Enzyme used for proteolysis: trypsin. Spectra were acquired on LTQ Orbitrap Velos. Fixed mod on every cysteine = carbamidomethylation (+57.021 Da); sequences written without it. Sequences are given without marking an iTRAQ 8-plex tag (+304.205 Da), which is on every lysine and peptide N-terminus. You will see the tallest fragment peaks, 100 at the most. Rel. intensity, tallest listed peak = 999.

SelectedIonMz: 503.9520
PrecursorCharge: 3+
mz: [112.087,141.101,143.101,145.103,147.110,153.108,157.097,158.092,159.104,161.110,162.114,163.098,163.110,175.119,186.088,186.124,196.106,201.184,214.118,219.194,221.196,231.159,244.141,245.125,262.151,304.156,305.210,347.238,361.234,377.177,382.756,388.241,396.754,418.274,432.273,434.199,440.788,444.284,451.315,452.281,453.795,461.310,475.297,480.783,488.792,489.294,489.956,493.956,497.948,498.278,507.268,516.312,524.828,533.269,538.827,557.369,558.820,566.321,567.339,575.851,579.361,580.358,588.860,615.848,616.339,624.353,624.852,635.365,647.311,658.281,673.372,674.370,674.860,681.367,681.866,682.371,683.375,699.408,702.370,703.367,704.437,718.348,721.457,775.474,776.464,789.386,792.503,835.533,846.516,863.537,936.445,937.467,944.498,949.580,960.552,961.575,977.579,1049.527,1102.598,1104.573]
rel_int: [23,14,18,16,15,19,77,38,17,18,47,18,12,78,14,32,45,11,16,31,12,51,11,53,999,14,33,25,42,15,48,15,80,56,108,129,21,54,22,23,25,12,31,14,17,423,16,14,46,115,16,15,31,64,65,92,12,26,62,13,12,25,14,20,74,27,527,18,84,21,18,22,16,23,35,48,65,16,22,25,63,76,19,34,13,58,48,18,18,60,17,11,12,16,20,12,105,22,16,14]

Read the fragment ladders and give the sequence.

Neutral mass 1508.834 Da (precursor m/z 503.9520, 3+).

y ions read from the C-terminal end; the starting point is water plus a proton (19.018):
y1 175.119: +156.101 = R
y2 262.151: +87.032 = S
y3 377.177: +115.026 = D
y4 434.199: +57.022 = G
y5 533.269: +99.070 = V
y6 647.311: +114.042 = N
y7 718.348: +71.037 = A
y8 789.386: +71.038 = A
y9 936.445: +147.059 = F
y10 1049.527: +113.082 = L/I
The last y ion falls 460.31 short of MH+, which corresponds to R with the terminal +304.21

b ladder as read from the N-terminus, with a proton (1.007) as the base:
b1 461.310: +460.303 = R with the terminal +304.21
b3 721.457: +260.147 = a gap that fits F + L/I (order open)
b4 792.503: +71.046 = A
b5 863.537: +71.034 = A
b6 977.579: +114.042 = N

The matching sequence is RLFAANVGDSR, which has a calculated mass of 1508.837 Da. Note that the steps do not separate L from I.

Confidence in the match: confident, 99%
Assignments: 262.151: y2 | 624.852: b9^2 | 489.294: b6^2 | 434.199: y4 | 498.278: prec-NH3^3 | 432.273: b5^2 | 977.579: b6 | 557.369: b2-NH3 | 647.311: y6 | 396.754: b4^2 | 175.119: y1 | 157.097: internal VG | 718.348: y7 | 616.339: b9-NH3^2 | 538.827: b7^2 | 533.269: y5 | 704.437: b3-NH3 | 567.339: b8^2 | 863.537: b5 | 789.386: y8 | 245.125: y2-NH3 | 231.159: b1^2 | 792.503: b4 | 497.948: prec-H2O^3 | 361.234: b3^2 | 158.092: y1-NH3 | 775.474: b4-NH3 | 305.210: tag ion | 186.124: internal NV-CO | 112.087: imm R-NH3 | 1049.527: y10 | 615.848: b9-H2O^2 | 960.552: b6-NH3 | 721.457: b3 | 846.516: b5-NH3 | 936.445: y9 | 214.118: internal NV | 949.580: a6 | 377.177: y3 | 388.241: b4-NH3^2 | 480.783: b6-NH3^2 | 186.088: internal AN | 558.820: b8-NH3^2 | 461.310: b1 | 244.141: y2-H2O